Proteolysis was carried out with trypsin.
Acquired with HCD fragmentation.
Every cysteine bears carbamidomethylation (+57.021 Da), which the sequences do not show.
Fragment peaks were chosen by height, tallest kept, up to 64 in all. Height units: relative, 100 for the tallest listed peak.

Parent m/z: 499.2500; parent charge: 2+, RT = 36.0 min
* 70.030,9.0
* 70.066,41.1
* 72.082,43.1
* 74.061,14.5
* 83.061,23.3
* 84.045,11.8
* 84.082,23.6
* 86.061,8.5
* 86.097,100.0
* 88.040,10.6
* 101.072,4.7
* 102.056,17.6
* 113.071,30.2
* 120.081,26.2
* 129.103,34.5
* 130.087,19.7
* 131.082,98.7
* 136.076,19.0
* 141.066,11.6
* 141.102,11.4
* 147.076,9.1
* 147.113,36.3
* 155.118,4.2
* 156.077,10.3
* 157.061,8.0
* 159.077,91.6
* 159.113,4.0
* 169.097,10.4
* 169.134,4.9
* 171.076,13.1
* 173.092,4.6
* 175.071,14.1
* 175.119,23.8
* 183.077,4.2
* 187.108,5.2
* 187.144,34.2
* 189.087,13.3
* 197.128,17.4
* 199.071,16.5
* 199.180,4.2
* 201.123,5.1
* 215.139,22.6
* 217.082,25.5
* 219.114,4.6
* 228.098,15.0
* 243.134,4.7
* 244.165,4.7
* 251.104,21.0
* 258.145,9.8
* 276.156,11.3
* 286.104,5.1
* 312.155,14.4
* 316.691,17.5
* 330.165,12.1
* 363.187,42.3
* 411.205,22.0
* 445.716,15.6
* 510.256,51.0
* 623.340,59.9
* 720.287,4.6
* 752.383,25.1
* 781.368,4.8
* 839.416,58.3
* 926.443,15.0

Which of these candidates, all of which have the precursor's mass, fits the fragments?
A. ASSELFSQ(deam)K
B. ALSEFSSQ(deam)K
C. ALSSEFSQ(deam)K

ASSELFSQ(deam)K, labeled A.

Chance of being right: 90%
Fragment assignments: y(1) at 147.11, y(2) at 276.16, y(3) at 363.19, y(4) at 510.26, y(5) at 623.34, y(6) at 752.38, y(7) at 839.42, y(8) at 926.44, b(2) at 159.08, y(1)-18 at 129.10, y(1)-17 at 130.09, y(2)-18 at 258.15, y(7)-18^2+ at 411.21, b(2)-18 at 141.07, b(3)-18 at 228.10, a(2) at 131.08, SS-28 internal at 147.08, SS-18 internal at 157.06, SS internal at 175.07, SE-28 internal at 189.09, SE-18 internal at 199.07, EL-28 internal at 215.14, SE internal at 217.08, EL internal at 243.13, SEL-18 internal at 312.16, SEL internal at 330.17, E-18 immonium at 84.05, K-17 immonium at 84.08, L/I immonium at 86.10, E immonium at 102.06, F immonium at 120.08